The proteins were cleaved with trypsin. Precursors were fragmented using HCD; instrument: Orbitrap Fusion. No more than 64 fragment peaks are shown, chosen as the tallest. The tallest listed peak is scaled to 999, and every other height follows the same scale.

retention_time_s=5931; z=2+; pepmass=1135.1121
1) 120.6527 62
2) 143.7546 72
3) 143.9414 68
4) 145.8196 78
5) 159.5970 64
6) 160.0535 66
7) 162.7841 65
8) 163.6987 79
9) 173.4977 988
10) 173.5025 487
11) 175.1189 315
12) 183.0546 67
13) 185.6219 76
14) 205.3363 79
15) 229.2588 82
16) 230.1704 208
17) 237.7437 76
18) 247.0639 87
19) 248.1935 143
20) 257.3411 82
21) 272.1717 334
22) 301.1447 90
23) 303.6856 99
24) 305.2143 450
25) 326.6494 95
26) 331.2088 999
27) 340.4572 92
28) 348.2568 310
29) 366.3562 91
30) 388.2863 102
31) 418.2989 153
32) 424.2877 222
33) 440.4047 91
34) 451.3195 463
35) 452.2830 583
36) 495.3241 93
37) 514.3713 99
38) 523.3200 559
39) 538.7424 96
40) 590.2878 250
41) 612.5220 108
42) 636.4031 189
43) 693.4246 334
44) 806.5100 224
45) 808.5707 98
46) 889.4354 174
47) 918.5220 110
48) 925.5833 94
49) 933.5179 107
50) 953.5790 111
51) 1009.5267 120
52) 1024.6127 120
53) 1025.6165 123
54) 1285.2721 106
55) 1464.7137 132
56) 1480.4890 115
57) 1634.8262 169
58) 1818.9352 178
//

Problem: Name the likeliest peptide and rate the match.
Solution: (tmtpro)-FALGIFAINEAVESGDVGR (0.99)

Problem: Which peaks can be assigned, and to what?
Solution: 175.1189 -> y1; 305.2143 -> tag ion; 331.2088 -> y3; 424.2877 -> a1; 452.2830 -> b1; 495.3241 -> a2; 523.3200 -> b2; 590.2878 -> y6; 636.4031 -> b3; 693.4246 -> b4; 806.5100 -> b5; 889.4354 -> y9; 925.5833 -> a6; 953.5790 -> b6; 1024.6127 -> b7; 1025.6165 -> b7 M+1